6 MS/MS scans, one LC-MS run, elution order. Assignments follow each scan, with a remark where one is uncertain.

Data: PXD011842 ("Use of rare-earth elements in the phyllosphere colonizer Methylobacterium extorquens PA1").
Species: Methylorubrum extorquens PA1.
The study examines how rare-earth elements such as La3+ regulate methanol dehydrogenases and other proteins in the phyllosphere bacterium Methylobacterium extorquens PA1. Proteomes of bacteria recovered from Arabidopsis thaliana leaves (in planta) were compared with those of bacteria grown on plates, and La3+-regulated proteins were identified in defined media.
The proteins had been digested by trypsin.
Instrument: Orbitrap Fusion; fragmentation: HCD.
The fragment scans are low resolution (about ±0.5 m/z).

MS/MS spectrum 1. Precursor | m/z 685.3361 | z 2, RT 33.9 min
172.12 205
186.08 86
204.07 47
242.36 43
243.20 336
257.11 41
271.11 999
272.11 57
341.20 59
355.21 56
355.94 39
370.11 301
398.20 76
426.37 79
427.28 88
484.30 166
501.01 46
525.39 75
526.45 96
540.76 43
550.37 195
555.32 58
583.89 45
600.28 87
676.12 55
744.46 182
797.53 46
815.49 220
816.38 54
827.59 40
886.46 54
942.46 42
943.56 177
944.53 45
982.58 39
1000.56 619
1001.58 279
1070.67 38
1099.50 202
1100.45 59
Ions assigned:
204.07 → y2 +GK
341.20 → y3 +H
398.20 → y4 +G
600.28 → y6 +MA
744.46 → y8 +GS
815.49 → y9 +A
886.46 → y10 +A
943.56 → y11 +G
1000.56 → y12 +G
501.01 → y12++
1099.50 → y13 +V
550.37 → y13++
172.12 → b2 +[Carbamyl]-GA
271.11 → b3 +V
370.11 → b4 +V
427.28 → b5 +G
484.30 → b6 +G
555.32 → b7 +A
186.08 → y2-H2O
797.53 → y9-H2O
982.58 → y12-H2O
243.20 → a3
816.38 → y9 isotope
1001.58 → y12 isotope
1100.45 → y13 isotope
Call: [Carbamyl]-GAVVGGAAGSMAGHGK 90%
Calculated monoisotopic mass: 1368.6568 Da | Precursor neutral mass: 1368.658 Da | Stretches of unproven order: G1-A2, G9-S10, M11-A12, G15-K16

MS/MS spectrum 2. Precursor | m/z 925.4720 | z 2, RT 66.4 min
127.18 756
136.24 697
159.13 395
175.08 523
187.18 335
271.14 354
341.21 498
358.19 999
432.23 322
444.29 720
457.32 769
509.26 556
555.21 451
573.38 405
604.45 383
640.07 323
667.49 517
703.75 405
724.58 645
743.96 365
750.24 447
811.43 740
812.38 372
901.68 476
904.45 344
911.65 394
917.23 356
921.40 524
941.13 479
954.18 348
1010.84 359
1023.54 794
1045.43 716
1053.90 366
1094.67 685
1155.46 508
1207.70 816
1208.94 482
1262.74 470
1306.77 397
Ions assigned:
175.08 → y1 +R
444.29 → y4 +PAT
573.38 → y5 +E
1023.54 → y9
1094.67 → y10 +A
1207.70 → y11 +I
604.45 → y11++
1306.77 → y12 +V
187.18 → b2 +SV
358.19 → b3 +K[Carbamyl]
341.21 → b3-NH3
159.13 → a2
Call: SVK[Carbamyl]GEVIASTFDEPATR 60%; alternatively [Carbamyl]-SVKGEVIASTFDEPATR 30%
Protein match: Transcription termination factor Rho (rho, A0A2N9AUW6) | Species: Methylorubrum extorquens | Precursor neutral mass: 1848.929 Da

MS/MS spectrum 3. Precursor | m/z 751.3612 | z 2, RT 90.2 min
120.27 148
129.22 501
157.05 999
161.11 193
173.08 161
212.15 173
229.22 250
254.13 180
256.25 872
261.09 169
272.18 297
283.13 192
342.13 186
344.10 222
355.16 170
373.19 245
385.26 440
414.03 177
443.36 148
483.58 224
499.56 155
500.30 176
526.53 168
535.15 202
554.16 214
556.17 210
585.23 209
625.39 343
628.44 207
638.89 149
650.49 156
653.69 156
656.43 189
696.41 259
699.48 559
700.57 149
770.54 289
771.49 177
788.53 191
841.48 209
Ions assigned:
161.11 → y2 +AA
157.05 → b1 +[Carbamyl]-L
256.25 → b2 +V
385.26 → b3 +E
500.30 → b4 +D
628.44 → b5 +Q
699.48 → b6 +A
770.54 → b7 +A
841.48 → b8 +A
443.36 → y6-H2O
129.22 → a1
700.57 → b6 isotope
771.49 → b7 isotope
Call: [Carbamyl]-LVEDQAAAAEAAGTAA 90%
Calculated monoisotopic mass: 1500.7056 Da | Protein match: Small ribosomal subunit protein uS17 (rpsQ, A9W4R0) | Species: Methylorubrum extorquens | Precursor neutral mass: 1500.708 Da | Stretches of unproven order: A9-T14

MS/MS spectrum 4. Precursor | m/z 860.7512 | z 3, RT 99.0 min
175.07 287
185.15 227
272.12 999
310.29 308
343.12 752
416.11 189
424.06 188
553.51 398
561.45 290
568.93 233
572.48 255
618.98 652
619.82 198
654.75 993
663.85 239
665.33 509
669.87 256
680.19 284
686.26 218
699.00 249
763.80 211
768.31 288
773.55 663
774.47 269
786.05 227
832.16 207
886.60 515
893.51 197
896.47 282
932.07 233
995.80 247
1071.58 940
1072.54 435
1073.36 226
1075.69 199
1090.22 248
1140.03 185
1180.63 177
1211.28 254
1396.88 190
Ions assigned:
175.07 → y1 +R
272.12 → y2 +P
343.12 → y3 +A
686.26 → y6 +DEV
773.55 → y7 +S
886.60 → y8 +I
1071.58 → y10 +GQ
424.06 → b4
665.33 → b7 +PGS
1396.88 → b14
699.00 → b14++
618.98 → b12-H2O++
774.47 → y7 isotope
1072.54 → y10 isotope
Call: [Carbamyl]-HDAGPGSPYDLTAAIGQISDEVAPR 35%
Precursor neutral mass: 2579.232 Da

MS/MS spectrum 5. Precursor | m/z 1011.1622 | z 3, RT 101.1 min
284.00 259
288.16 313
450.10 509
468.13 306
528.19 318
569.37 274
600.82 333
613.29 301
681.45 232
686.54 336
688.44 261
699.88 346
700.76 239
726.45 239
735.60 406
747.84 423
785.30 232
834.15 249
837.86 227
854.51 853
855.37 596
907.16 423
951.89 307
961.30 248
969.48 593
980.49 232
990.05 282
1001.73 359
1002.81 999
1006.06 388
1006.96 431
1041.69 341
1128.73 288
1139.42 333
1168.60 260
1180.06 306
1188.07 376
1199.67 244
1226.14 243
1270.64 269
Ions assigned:
288.16 → y2 +IR
686.54 → y6
854.51 → y8 +PA
969.48 → y9 +D
951.89 → y18++
1188.07 → y22++
1199.67 → b11
1270.64 → b12 +A
699.88 → b13++ +Q
735.60 → b14++ +A
726.45 → b14-H2O++
1128.73 → b10 or b21-H2O++
855.37 → y8 isotope
Call: SRPSLDDLDEAAQATLC[Carbamidomethyl]FADPAPMGLIR with an M+1 precursor 90%
Calculated monoisotopic mass: 3029.4587 Da | Precursor neutral mass: 3030.465 Da (M+1 peak) | Stretches of unproven order: S1-D6, D7-E10, T15-A19, P21-A22, P23-L26, I27-R28

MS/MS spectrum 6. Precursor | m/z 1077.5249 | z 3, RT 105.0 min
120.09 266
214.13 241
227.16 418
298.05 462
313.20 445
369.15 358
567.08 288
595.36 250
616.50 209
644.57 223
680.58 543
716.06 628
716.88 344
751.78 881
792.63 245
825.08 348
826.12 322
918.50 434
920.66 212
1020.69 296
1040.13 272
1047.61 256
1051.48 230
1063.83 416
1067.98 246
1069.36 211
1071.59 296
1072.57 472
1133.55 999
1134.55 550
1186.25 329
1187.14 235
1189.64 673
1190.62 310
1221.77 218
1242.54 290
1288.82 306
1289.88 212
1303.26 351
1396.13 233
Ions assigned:
918.50 → y8
1189.64 → y11 +GTI
1288.82 → y12 +V
214.13 → b2 +[Carbamyl]-GL
313.20 → b3 +V
1020.69 → b9
1133.55 → b10 +L
680.58 → b12++ +PE
716.06 → b13++ +A
751.78 → b14++ +A
825.08 → b15++ +F
1221.77 → b22++
567.08 → y10++ or b10++
1071.59 → p-H2O+++
120.09 → imm. F
1134.55 → b10 isotope
1190.62 → y11 isotope
1289.88 → y12 isotope
Call: [Carbamyl]-GLVEGKYDDLPEAAFYMVGTIEDAQEKAK 35%
Precursor neutral mass: 3229.553 Da